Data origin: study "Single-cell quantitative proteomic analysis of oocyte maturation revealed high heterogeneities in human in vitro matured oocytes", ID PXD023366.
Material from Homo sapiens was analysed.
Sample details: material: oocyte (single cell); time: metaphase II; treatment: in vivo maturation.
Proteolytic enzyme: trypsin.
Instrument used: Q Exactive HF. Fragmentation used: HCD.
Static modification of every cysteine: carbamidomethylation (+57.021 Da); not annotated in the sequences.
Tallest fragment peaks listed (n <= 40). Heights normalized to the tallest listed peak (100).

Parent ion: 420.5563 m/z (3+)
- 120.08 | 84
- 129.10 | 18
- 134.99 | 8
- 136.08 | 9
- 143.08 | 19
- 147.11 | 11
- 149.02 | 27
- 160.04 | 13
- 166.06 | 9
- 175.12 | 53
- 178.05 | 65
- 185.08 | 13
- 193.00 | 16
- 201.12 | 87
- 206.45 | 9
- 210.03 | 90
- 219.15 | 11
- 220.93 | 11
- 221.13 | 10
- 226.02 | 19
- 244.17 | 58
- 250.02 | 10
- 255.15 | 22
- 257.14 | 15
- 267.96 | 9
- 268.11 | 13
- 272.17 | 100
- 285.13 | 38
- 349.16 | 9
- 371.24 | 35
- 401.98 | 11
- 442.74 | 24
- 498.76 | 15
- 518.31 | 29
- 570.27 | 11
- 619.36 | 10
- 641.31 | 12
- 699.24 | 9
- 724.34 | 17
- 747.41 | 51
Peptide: DLFHGATFVPR
Confidence in the match: near certain, 99%
Close rivals: -
Calculated monoisotopic mass: 1258.6459 Da
Explained intensity: 54%
Cleavages seen: 8 of 10
Protein match: Large ribosomal subunit protein mL38 (MRPL38, Q96DV4)
Position in protein: 160-170
Organism: Homo sapiens
Residues the ladder does not order: D1-F3
Ion assignments: 120.08 -> immonium F, 175.12 -> y1, 201.12 -> a2, 255.15 -> y2-NH3, 257.14 -> int(FH-CO), 272.17 -> y2, 285.13 -> int(FH), 371.24 -> y3, 442.74 -> y8²⁺, 518.31 -> y4, 570.27 -> b5, 619.36 -> y5, 641.31 -> b6, 724.34 -> b7-H2O, 747.41 -> y7